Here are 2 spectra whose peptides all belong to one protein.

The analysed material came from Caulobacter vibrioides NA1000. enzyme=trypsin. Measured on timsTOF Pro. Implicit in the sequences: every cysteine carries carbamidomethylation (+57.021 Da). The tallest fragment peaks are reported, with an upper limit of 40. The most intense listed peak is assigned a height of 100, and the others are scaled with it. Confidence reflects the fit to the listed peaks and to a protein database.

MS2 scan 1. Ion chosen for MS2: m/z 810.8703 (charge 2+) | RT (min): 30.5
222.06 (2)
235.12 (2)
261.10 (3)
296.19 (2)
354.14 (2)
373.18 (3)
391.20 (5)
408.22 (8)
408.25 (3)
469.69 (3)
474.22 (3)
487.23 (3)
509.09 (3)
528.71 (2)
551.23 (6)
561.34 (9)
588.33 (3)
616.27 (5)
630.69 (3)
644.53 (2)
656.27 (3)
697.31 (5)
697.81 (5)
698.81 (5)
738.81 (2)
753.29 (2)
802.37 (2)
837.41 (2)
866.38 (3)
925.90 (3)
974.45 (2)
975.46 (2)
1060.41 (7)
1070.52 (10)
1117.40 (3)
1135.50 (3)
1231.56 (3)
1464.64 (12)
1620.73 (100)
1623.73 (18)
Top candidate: GVAYCPHCDGPLFK (prob. 99%)
Peak assignments: 391.20 = b_4+, 487.23 = y_8++, 551.23 = b_5+, 561.34 = y_5+, 697.31 = y_11++, 802.37 = precursor-NH3++, 1060.41 = b_9+, 1070.52 = y_9+, 1117.40 = b_10+, 1464.64 = y_12+, 1620.73 = precursor+

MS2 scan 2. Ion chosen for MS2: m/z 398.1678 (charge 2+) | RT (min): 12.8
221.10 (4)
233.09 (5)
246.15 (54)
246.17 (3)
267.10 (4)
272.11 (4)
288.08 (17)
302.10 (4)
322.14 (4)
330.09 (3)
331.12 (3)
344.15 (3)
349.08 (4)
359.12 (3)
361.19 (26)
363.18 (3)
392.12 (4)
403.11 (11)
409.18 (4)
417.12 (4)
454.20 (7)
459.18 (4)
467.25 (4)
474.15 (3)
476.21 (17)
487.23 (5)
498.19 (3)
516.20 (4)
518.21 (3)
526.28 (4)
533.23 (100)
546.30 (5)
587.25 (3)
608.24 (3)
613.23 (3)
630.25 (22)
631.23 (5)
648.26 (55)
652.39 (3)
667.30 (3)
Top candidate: FDGDDAR (prob. 99%)
Peak assignments: 246.15 = y_2+, 288.08 = int DGD, 344.15 = y_3-NH3+, 361.19 = y_3+, 403.11 = int DGDD, 459.18 = y_4-NH3+, 476.21 = y_4+, 533.23 = y_5+, 630.25 = y_6-H2O+, 631.23 = y_6-NH3+, 648.26 = y_6+

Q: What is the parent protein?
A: Thioredoxin reductase (CCNA_03013, A0A0H3CAI8).

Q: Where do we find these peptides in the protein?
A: FDGDDAR (54-60), GVAYCPHCDGPLFK (340-353).

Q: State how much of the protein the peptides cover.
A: The protein has 527 residues and they cover 21 of them (4%).